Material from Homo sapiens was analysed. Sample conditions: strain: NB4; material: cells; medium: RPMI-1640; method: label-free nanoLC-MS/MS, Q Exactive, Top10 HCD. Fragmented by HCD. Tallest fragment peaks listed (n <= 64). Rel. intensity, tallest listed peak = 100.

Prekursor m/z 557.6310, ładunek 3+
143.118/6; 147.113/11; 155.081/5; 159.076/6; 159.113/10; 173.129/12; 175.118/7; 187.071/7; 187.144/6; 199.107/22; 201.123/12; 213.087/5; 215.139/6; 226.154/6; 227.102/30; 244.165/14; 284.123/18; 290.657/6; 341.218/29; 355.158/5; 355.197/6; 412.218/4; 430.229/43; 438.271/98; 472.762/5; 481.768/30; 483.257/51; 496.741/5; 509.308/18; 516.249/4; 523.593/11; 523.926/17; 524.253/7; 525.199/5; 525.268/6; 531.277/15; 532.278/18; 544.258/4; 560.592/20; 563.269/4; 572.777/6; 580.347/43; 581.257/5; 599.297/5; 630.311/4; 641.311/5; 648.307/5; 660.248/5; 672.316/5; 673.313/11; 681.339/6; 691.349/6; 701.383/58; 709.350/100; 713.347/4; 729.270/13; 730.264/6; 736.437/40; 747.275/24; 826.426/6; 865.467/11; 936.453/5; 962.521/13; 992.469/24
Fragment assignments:
- 147.113: y1
- 159.076: int EG-CO
- 187.071: int EG
- 199.107: int PE-CO
- 226.154: b2
- 227.102: int PE
- 244.165: y2
- 284.123: int PEG
- 290.657: b6++
- 341.218: y3
- 355.158: int PEGA
- 355.197: b3
- 412.218: b4
- 438.271: y4
- 472.762: y10-H2O++
- 481.768: y10++
- 483.257: b5
- 496.741: b10++
- 509.308: y5
- 525.268: int PEGVAA
- 580.347: y6
- 581.257: int PEGAPE
- 709.350: b7
- 736.437: y8
- 962.521: y10
- 992.469: b10
First choice: KPEGAPEPEGVAAPPPK
Posterior probability: 0.99
Competing matches: none in contention
PTMs: none
Elemental formula: C75H119N19O24
Monoisotopic mass: 1669.8675 Da
Explained intensity: 60%
Cleavages seen: 14 of 16
Protein match: Phosphatidylinositol 3,4,5-trisphosphate 5-phosphatase 2 (INPPL1, O15357)
Residues: 962-978
Species: Homo sapiens
Precursor neutral mass: 1669.871 Da
Order not shown by the fragments: K1-P2, P8-E9